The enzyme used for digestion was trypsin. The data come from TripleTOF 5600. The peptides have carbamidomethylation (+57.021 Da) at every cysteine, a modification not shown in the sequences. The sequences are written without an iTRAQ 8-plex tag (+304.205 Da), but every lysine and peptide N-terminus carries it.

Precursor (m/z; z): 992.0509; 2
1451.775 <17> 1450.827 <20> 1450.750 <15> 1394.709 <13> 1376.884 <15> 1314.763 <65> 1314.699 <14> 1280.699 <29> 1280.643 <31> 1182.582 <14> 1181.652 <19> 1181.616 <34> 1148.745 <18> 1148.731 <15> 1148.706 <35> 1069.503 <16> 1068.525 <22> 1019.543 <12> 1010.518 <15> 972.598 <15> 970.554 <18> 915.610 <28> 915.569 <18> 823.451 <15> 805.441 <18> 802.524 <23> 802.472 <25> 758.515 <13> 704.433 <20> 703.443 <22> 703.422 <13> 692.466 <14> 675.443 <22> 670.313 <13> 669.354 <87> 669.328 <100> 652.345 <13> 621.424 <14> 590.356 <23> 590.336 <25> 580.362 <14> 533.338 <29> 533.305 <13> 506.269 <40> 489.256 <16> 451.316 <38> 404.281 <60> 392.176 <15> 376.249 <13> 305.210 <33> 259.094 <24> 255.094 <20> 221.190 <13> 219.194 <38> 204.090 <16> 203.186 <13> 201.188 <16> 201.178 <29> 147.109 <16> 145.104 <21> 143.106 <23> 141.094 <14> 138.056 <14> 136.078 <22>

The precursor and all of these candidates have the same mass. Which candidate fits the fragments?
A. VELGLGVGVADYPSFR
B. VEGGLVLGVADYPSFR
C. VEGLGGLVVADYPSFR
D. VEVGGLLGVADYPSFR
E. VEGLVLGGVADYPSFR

E, peptide VEGLVLGGVADYPSFR.

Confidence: 0.99
Fragment ions:
136.08: imm Y
305.21: whole tag
404.28: b1
506.27: y4
590.34: b3
669.33: y5
703.42: b4
915.57: b6
972.60: b7
1068.53: y10
1181.62: y11
1280.64: y12
1314.76: b11
1450.75: y14